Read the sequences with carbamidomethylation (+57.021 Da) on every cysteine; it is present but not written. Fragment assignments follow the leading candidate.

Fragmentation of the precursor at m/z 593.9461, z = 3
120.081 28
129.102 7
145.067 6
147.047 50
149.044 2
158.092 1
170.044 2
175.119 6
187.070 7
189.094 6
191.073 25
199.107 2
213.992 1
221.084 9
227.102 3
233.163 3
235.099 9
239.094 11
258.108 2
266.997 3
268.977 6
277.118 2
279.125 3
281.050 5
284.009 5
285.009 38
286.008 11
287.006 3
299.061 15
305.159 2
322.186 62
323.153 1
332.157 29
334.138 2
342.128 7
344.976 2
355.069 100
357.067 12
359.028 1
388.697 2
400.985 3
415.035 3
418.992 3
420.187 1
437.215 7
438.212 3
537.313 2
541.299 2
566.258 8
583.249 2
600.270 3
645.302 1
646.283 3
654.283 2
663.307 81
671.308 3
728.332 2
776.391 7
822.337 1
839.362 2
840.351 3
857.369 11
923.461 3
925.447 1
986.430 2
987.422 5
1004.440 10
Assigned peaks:
175.119  y1 +R
322.186  y2 +F
437.215  y3 +D
566.258  y4 +E
663.307  y5 +P
332.157  y5++
776.391  y6 +L
388.697  y6++
923.461  y7 +F
600.270  b6
671.308  b7 +A
728.332  b8 +G
857.369  b9 +E
1004.440  b10 +F
158.092  y1-NH3
305.159  y2-NH3
420.187  y3-NH3
645.302  y5-H2O
646.283  y5-NH3
323.153  y5-H2O++
583.249  b6-NH3
654.283  b7-NH3
839.362  b9-H2O
840.351  b9-NH3
986.430  b10-H2O
987.422  b10-NH3
187.070  int. GE
199.107  int. PE-CO
227.102  int. PE
258.108  int. GEA
277.118  int. EF
334.138  int. GEF
342.128  int. PED
120.081  immonium F
Top candidate: KNGNGEAGEFLPEDFR (99%)
Molecular formula: C77H114N22O27 | Theoretical neutral mass: 1778.8224 Da | Taxon: Homo sapiens | Order not shown by the fragments: K1-E6

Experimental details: Species sampled: Homo sapiens. Enzymatic digestion was performed using trypsin. Spectra were acquired by HCD fragmentation.